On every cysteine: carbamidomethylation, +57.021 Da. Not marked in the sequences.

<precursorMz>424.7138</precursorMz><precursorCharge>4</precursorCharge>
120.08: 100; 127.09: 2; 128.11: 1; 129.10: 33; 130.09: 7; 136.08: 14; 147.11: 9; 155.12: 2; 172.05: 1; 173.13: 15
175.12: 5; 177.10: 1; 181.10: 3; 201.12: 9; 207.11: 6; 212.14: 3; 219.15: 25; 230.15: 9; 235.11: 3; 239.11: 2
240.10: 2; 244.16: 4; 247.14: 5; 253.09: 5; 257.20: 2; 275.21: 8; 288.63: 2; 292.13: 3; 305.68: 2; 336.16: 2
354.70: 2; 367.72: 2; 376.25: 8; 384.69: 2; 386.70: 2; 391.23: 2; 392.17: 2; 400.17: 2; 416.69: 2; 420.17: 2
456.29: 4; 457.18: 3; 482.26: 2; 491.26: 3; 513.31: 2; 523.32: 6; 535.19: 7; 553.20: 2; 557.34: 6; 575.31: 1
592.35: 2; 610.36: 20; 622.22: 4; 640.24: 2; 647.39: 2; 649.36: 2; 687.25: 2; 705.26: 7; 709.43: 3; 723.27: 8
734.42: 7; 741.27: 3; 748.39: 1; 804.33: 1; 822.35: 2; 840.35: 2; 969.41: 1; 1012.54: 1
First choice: FVEGNHDSTVSFTKK
Match probability: 99%
Other possibilities: none in contention
Formula: C75H114N20O25
Theoretical neutral mass: 1694.8264 Da
Precursor mass error: -0.2 ppm
Bond coverage: 8 of 14
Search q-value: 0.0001
Residues whose order the peaks leave open: F1-V2, E3-H6, D7-T9
Marked peaks: {"120.08": "Imm-F", "129.10": "y1-H2O", "219.15": "a2", "610.36": "y5", "173.13": "int(TV-CO)", "230.15": "int(TK)", "147.11": "y1", "201.12": "int(TV)", "376.25": "y3", "275.21": "y2", "130.09": "y1-NH3", "207.11": "int(SF-CO)", "523.32": "y4", "253.09": "int(HD)", "247.14": "b2", "235.11": "int(SF)", "709.43": "y6", "212.14": "int(TK-H2O)", "592.35": "y5-H2O", "336.16": "int(SFT)", "305.68": "y5++", "257.20": "y2-H2O", "1012.54": "y9", "969.41": "b9-H2O"}

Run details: Digestion of the proteins employed trypsin.